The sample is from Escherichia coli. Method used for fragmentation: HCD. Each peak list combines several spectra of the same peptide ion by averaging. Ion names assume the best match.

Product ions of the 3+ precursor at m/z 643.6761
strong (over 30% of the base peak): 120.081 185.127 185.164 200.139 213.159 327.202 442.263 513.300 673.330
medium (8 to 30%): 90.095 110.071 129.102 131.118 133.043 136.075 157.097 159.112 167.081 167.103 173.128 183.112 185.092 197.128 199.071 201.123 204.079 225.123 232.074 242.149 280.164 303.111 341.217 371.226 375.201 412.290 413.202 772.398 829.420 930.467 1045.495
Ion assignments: F immonium 120.081; internal-GV-28 129.102; C(cam) immonium 133.043; internal-GV 157.097; internal-PS-18 167.081; internal-SI-28 173.128; internal-SI-18 183.112; internal-PS 185.092; y_1 185.127; a_2 185.164; internal-SI 201.123; internal-C[Carbamidomethyl]A-28 204.079; b_2 213.159; internal-C[Carbamidomethyl]A 232.074; internal-C[Carbamidomethyl]AA 303.111; b_3 327.202; internal-LNI 341.217; y_3 371.226; internal-NIF 375.201; internal-PSID 413.202; y_4 442.263; y_5 513.300; y_6 673.330; y_7 772.398; y_8 829.420; y_9 930.467; y_10 1045.495
Sequences that fit:
1) VLNIFPSIDTGVC[Carbamidomethyl]AASVR[Label:13C(6)15N(4)]	0.99
Modifications: carbamidomethylation on C13 and a heavy SILAC label on R18; Molecular formula: C78[13C]6H139N19[15N]4O26S; Protein match: Thiol peroxidase (tpx, P0A862)